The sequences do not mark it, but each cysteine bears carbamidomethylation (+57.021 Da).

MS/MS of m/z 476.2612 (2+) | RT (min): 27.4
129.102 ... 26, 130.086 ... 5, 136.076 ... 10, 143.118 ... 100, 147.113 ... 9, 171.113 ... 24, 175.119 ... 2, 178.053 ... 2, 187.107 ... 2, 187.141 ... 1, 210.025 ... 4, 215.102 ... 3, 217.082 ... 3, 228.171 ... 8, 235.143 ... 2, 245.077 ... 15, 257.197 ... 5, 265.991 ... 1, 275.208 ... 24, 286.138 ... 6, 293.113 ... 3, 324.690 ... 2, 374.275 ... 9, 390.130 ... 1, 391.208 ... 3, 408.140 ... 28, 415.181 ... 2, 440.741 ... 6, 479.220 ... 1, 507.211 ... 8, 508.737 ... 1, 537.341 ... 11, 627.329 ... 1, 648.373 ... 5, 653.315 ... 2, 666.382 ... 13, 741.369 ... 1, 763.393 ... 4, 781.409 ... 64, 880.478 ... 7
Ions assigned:
129.102 y1-H2O+
130.086 y1-NH3+
136.076 Imm-Y
143.118 a2+
147.113 y1+
171.113 b2+
187.107 internal VD-CO
215.102 internal VD
217.082 internal DE-CO
228.171 internal VK
245.077 internal DE
257.197 y2-H2O+
275.208 y2+
286.138 b3+
293.113 internal EY
324.690 y5-H2O++
374.275 y3+
390.130 internal DEY-H2O
391.208 y6++
408.140 internal DEY
415.181 b4+
440.741 y7++
507.211 internal VDEY
537.341 y4+
648.373 y5-H2O+
666.382 y5+
763.393 y6-H2O+
781.409 y6+
880.478 y7+
Putative IDs:
  AVDEYVKK [confident]
Mods: none; Theoretical neutral mass: 950.5073 Da; Share of listed intensity explained: 95%; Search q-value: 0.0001; Neutral mass: 950.508 Da; Order not fixed by the main ion series: none

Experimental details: Protease: trypsin. Spectra were acquired by HCD fragmentation; the instrument was Q Exactive.